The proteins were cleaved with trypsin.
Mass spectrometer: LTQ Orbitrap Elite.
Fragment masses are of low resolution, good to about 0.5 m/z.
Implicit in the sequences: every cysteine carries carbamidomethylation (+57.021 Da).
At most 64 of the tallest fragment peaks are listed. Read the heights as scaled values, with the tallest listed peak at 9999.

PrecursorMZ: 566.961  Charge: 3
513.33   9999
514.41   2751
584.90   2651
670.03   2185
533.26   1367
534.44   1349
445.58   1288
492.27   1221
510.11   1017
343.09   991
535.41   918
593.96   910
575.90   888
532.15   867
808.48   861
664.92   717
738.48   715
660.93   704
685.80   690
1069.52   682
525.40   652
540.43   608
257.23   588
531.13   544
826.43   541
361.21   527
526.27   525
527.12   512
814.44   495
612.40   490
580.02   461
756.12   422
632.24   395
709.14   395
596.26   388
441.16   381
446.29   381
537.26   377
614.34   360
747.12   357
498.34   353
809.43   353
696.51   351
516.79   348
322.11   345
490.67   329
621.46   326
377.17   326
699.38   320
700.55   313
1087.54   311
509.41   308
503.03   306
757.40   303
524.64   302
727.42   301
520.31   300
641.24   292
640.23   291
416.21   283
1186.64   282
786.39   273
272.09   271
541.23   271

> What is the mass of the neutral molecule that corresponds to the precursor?
With 1.00728 as the proton mass, (m/z − 1.00728) × 3 = 1697.861 Da.

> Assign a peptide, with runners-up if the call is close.
TSTAPSSPGVDSVPLQR
Probability correct: 99%

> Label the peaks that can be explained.
272.09 b3-H2O, 343.09 b4-H2O, 361.21 b4, 416.21 y3, 513.33 y4, 514.41 y4 isotope, 584.90 b13-H2O++, 593.96 b13++, 612.40 y5, 614.34 b7-H2O, 621.46 y12++, 632.24 b7, 670.03 y13++, 699.38 y6, 756.12 y15++, 786.39 b9, 814.44 y7, 1069.52 b12-H2O, 1087.54 b12, 1186.64 b13

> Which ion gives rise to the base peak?
At m/z 513.33: y4, corresponding to the last 4 residues (PLQR), charge 1+.

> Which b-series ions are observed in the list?
b4, b7, b9, b12 and b13.